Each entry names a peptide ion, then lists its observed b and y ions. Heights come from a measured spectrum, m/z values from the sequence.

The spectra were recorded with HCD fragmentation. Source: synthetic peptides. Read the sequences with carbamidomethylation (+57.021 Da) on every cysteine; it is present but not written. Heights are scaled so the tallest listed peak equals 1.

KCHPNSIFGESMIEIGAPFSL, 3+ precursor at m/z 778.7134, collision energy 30
110.071 : 0.044 [immonium H]
132.102 : 0.387 [y1]
219.134 : 1.000 [y2]
289.133 : 0.027 [b2]
362.663 : 0.023 [b6++]
366.202 : 0.097 [y3]
419.205 : 0.050 [b7++]
426.192 : 0.110 [b3]
463.255 : 0.999 [y4]
492.740 : 0.054 [b8++]
521.250 : 0.030 [b9++]
534.292 : 0.069 [y5]
585.772 : 0.096 [b10++]
591.314 : 0.042 [y6]
629.288 : 0.206 [b11++]
637.287 : 0.028 [b5]
694.808 : 0.269 [b12++]
704.398 : 0.040 [y7]
724.320 : 0.027 [b6]
751.350 : 0.335 [b13++]
815.871 : 0.763 [b14++]
833.440 : 0.031 [y8]
837.404 : 0.103 [b7]
872.413 : 0.259 [b15++]
900.924 : 0.519 [b16++]
936.443 : 0.943 [b17++]
984.472 : 0.053 [b8]
984.969 : 0.043 [b18++]
1058.503 : 0.134 [b19++]
1102.019 : 0.058 [b20++]
1170.536 : 0.038 [b10]
1257.568 : 0.034 [b11]
1388.609 : 0.028 [b12]

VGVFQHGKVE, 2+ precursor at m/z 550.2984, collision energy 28
148.060 : 0.384 [y1]
157.097 : 0.220 [b2]
247.129 : 0.403 [y2]
256.166 : 0.327 [b3]
285.156 : 0.020 [y5++]
403.234 : 0.052 [b4]
422.719 : 0.445 [y7++]
427.238 : 0.535 [b8++]
432.245 : 0.281 [y4]
472.253 : 0.425 [y8++]
476.772 : 1.000 [b9++]
500.764 : 0.710 [y9++]
531.293 : 0.063 [b5]
569.304 : 0.499 [y5]
668.352 : 0.171 [b6]
697.363 : 0.225 [y6]
725.373 : 0.061 [b7]
844.431 : 0.426 [y7]
853.468 : 0.358 [b8]
943.500 : 0.070 [y8]
952.536 : 0.060 [b9]
1000.521 : 0.145 [y9]

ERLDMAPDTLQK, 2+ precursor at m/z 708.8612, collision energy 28
147.113 : 0.430 [y1]
275.171 : 0.439 [y2]
286.151 : 0.107 [b2]
388.255 : 0.130 [y3]
399.235 : 0.030 [b3]
464.713 : 0.025 [b8++]
489.303 : 0.675 [y4]
514.262 : 0.451 [b4]
515.237 : 0.336 [b9++]
571.779 : 0.080 [b10++]
635.808 : 0.079 [b11++]
644.340 : 0.427 [y11++]
645.302 : 0.200 [b5]
701.383 : 0.459 [y6]
716.340 : 0.821 [b6]
772.420 : 0.142 [y7]
903.460 : 0.309 [y8]
928.419 : 1.000 [b8]
1018.487 : 0.060 [y9]
1029.467 : 0.604 [b9]
1131.571 : 0.069 [y10]
1142.551 : 0.795 [b10]
1270.610 : 0.485 [b11]

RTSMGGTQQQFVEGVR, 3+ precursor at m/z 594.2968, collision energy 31
175.119 : 0.165 [y1]
267.129 : 0.019 [b5++]
331.209 : 0.311 [y3]
345.188 : 0.061 [b3]
346.163 : 0.135 [b7++]
410.193 : 0.050 [b8++]
460.251 : 0.521 [y4]
474.222 : 0.157 [b9++]
476.229 : 0.201 [b4]
533.250 : 0.224 [b5]
538.251 : 0.135 [b10++]
559.320 : 0.687 [y5]
590.271 : 0.361 [b6]
611.785 : 0.084 [b11++]
691.319 : 0.456 [b7]
706.388 : 1.000 [y6]
819.378 : 0.441 [b8]
834.447 : 0.543 [y7]
947.436 : 0.178 [b9]
962.505 : 0.371 [y8]
1075.495 : 0.117 [b10]
1222.563 : 0.023 [b11]

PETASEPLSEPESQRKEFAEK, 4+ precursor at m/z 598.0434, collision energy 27
147.113 : 0.050 [y1]
227.103 : 0.078 [b2]
276.155 : 0.014 [y2]
328.150 : 0.052 [b3]
347.193 : 0.014 [y3]
399.187 : 0.054 [b4]
450.233 : 0.177 [y11+++]
486.219 : 0.059 [b5]
494.261 : 0.020 [y4]
522.258 : 0.031 [y13+++]
561.799 : 0.042 [y9++]
592.304 : 0.392 [y15+++]
615.262 : 0.534 [b6]
626.320 : 0.025 [y10++]
674.846 : 0.754 [y11++]
712.315 : 0.039 [b7]
739.368 : 0.156 [y12++]
748.354 : 0.012 [b20+++]
751.398 : 0.015 [y6]
782.884 : 1.000 [y13++]
825.399 : 0.045 [b8]
839.426 : 0.163 [y14++]
887.952 : 0.148 [y15++]
995.989 : 0.012 [y17++]

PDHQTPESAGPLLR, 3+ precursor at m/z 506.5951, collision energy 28
175.119 : 0.116 [y1]
213.087 : 0.039 [b2]
239.606 : 0.027 [b4++]
249.674 : 0.428 [y4++]
278.184 : 0.236 [y5++]
288.203 : 0.097 [y2]
290.130 : 0.134 [b5++]
313.703 : 0.029 [y6++]
338.656 : 0.126 [b6++]
350.146 : 0.131 [b3]
401.287 : 0.162 [y3]
403.177 : 0.249 [b7++]
446.693 : 0.199 [b8++]
470.267 : 0.243 [y9++]
478.204 : 0.171 [b4]
482.212 : 0.065 [b9++]
498.340 : 0.624 [y4]
510.723 : 0.033 [b10++]
555.361 : 1.000 [y5]
579.252 : 0.395 [b5]
626.398 : 0.350 [y6]
676.305 : 0.014 [b6]
713.430 : 0.536 [y7]
805.348 : 0.092 [b7]
842.473 : 0.097 [y8]
892.380 : 0.046 [b8]
939.526 : 0.052 [y9]
963.417 : 0.023 [b9]
1020.438 : 0.018 [b10]

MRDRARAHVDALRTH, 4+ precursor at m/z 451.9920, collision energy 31
156.077 : 0.723 [y1]
257.124 : 0.071 [y2]
263.658 : 0.045 [y4++]
280.142 : 0.100 [b4++]
286.489 : 0.034 [b7+++]
299.177 : 0.239 [y5++]
332.175 : 0.176 [b8+++]
356.690 : 0.079 [y6++]
365.198 : 0.137 [b9+++]
403.176 : 0.238 [b3]
403.540 : 1.000 [b10+++]
406.225 : 0.172 [y7++]
413.226 : 0.771 [y3]
427.219 : 0.103 [b11+++]
429.230 : 0.064 [b7++]
468.264 : 0.364 [y12+++]
474.754 : 0.087 [y8++]
497.759 : 0.248 [b8++]
526.310 : 0.128 [y4]
550.630 : 0.211 [b14+++]
597.347 : 0.485 [y5]
604.807 : 0.097 [b10++]
623.842 : 0.081 [y11++]
712.374 : 0.449 [y6]
811.442 : 0.081 [y7]

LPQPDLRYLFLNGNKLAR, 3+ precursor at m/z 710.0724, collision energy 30
175.119 : 0.048 [y1]
211.144 : 0.104 [b2]
246.156 : 0.009 [y2]
329.703 : 0.008 [y6++]
339.203 : 0.094 [b3]
359.240 : 0.018 [y3]
386.725 : 0.028 [y7++]
410.737 : 0.004 [b7++]
443.267 : 0.026 [y8++]
487.335 : 0.015 [y4]
492.269 : 0.017 [b8++]
516.801 : 0.017 [y9++]
548.811 : 0.020 [b9++]
551.282 : 0.020 [b5]
573.343 : 0.003 [y10++]
601.378 : 0.010 [y5]
622.345 : 0.035 [b10++]
654.875 : 0.004 [y11++]
658.399 : 0.054 [y6]
678.887 : 0.017 [b11++]
732.925 : 0.011 [y12++]
735.909 : 0.008 [b12++]
772.442 : 0.090 [y7]
789.467 : 0.383 [y13++]
846.981 : 0.037 [y14++]
885.526 : 0.039 [y8]
895.507 : 1.000 [y15++]
942.031 : 0.008 [b16++]
959.536 : 0.225 [y16++]
977.549 : 0.008 [b17++]
983.531 : 0.005 [b8]
1008.063 : 0.099 [y17++]
1032.595 : 0.023 [y9]
1096.615 : 0.005 [b9]
1145.679 : 0.007 [y10]
1243.683 : 0.011 [b10]
1308.742 : 0.007 [y11]
1356.767 : 0.004 [b11]

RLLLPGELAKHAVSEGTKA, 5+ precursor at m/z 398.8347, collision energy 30
218.150 : 0.086 [y2]
270.192 : 0.193 [b2]
296.650 : 0.007 [y6++]
319.198 : 0.018 [y3]
376.219 : 0.074 [y4]
383.277 : 1.000 [b3]
450.233 : 0.063 [y9++]
466.584 : 0.006 [y14+++]
496.361 : 0.082 [b4]
498.935 : 0.190 [y15+++]
505.262 : 0.025 [y5]
514.280 : 0.016 [y10++]
549.799 : 0.021 [y11++]
592.294 : 0.084 [y6]
606.341 : 0.033 [y12++]
670.862 : 0.016 [y13++]
691.362 : 0.062 [y7]
699.373 : 0.110 [y14++]
762.399 : 0.053 [y8]
804.441 : 0.008 [y16++]
899.458 : 0.030 [y9]
1027.553 : 0.006 [y10]

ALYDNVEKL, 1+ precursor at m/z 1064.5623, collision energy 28
185.128 : 0.115 [b2]
260.197 : 0.253 [y2]
348.192 : 0.087 [b3]
389.239 : 0.256 [y3]
463.219 : 0.215 [b4]
488.308 : 0.200 [y4]
577.262 : 0.457 [b5]
602.351 : 0.480 [y5]
676.330 : 1.000 [b6]
717.378 : 0.247 [y6]
805.373 : 0.444 [b7]
880.441 : 0.358 [y7]
933.468 : 0.167 [b8]

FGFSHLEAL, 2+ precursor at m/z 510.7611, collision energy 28
132.102 : 1.000 [y1]
203.139 : 0.709 [y2]
205.097 : 0.521 [b2]
288.632 : 0.019 [b5++]
332.182 : 0.023 [y3]
345.174 : 0.036 [b6++]
352.166 : 0.039 [b3]
408.716 : 0.034 [y7++]
409.695 : 0.283 [b7++]
437.227 : 0.011 [y8++]
445.214 : 0.226 [b8++]
445.266 : 0.023 [y4]
576.257 : 0.207 [b5]
582.325 : 0.123 [y5]
669.357 : 0.245 [y6]
689.341 : 0.275 [b6]
816.425 : 0.369 [y7]
818.383 : 0.820 [b7]
873.446 : 0.822 [y8]
889.420 : 0.892 [b8]

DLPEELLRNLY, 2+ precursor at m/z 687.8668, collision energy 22
182.081 : 0.037 [y1]
229.118 : 0.038 [b2]
295.165 : 0.034 [y2]
326.171 : 0.007 [b3]
409.208 : 0.023 [y3]
455.214 : 0.008 [b4]
483.766 : 0.029 [b8++]
540.788 : 0.132 [b9++]
565.309 : 0.124 [y4]
573.811 : 1.000 [y9++]
584.256 : 0.019 [b5]
597.330 : 0.122 [b10++]
630.353 : 0.008 [y10++]
678.393 : 0.046 [y5]
697.340 : 0.032 [b6]
791.477 : 0.025 [y6]
810.424 : 0.027 [b7]
920.520 : 0.023 [y7]
966.525 : 0.045 [b8]
1049.563 : 0.014 [y8]
1080.568 : 0.078 [b9]
1146.615 : 0.058 [y9]
1193.652 : 0.025 [b10]